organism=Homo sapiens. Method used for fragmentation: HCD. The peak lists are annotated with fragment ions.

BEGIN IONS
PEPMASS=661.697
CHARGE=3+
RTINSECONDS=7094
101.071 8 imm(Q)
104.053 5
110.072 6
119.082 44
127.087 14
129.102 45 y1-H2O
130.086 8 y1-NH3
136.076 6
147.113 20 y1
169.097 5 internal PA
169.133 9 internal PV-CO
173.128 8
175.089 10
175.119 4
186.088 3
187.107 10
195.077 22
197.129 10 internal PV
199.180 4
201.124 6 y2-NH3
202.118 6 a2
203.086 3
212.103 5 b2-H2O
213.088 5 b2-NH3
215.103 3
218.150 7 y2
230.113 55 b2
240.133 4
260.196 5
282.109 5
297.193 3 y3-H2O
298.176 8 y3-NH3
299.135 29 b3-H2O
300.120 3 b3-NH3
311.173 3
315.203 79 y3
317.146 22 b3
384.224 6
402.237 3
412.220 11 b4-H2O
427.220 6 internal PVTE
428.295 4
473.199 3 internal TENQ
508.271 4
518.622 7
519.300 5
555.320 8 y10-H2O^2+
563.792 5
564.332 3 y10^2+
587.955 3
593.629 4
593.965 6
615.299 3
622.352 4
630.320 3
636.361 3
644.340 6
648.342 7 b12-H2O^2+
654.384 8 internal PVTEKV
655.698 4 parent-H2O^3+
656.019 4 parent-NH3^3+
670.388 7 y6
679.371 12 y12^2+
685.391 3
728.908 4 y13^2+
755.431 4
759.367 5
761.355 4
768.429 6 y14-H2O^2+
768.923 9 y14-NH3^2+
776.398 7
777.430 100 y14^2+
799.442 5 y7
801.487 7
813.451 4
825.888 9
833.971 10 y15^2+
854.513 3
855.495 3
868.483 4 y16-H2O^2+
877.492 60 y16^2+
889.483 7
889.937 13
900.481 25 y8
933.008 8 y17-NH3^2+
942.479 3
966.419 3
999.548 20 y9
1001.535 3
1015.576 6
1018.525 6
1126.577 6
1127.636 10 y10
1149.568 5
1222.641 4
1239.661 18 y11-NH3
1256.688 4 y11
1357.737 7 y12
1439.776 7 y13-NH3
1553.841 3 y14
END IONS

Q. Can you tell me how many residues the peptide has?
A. Peptide length = 18 residues.

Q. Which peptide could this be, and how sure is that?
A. TQSLPVTEKVTENQIPAK
P(correct): 0.99
Probably mixed in: AMKDEEKMEIQEMQLK/3 at m/z 660.99, with b2 203.086, y2 260.196, y4 519.300, y6 776.398, y7 889.483, y8 1018.525, y9 1149.568